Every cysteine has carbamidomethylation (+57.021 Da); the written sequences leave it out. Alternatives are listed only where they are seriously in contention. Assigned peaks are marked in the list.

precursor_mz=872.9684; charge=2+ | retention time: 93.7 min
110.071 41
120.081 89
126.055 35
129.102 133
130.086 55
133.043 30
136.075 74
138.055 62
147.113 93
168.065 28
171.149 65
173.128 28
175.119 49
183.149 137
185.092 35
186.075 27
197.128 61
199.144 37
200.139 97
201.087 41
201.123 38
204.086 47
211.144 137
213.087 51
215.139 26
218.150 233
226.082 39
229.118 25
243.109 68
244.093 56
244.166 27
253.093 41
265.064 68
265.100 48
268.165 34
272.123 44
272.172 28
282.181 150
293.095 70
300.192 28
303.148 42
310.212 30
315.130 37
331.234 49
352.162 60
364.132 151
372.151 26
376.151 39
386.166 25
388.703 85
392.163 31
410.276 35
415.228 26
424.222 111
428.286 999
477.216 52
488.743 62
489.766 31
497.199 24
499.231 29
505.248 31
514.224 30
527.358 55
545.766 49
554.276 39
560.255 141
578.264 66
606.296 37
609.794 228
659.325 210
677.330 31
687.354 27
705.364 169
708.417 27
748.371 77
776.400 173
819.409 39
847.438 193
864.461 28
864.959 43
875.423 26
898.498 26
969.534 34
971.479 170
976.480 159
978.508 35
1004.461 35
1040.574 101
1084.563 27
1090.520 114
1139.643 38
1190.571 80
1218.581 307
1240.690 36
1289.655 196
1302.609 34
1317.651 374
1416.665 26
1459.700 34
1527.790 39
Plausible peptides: no peptide assigned

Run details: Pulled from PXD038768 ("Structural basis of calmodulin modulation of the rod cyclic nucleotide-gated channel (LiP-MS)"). Material from Bos taurus was analysed. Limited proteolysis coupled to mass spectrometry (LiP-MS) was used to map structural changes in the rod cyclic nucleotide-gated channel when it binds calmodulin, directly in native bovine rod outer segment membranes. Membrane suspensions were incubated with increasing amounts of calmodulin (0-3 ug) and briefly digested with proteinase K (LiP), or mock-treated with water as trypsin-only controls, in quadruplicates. Experimental condition: material: rod outer segment membranes. Proteins were proteolysed with trypsin. Which instrument and fragmentation? Orbitrap Exploris 480 and HCD.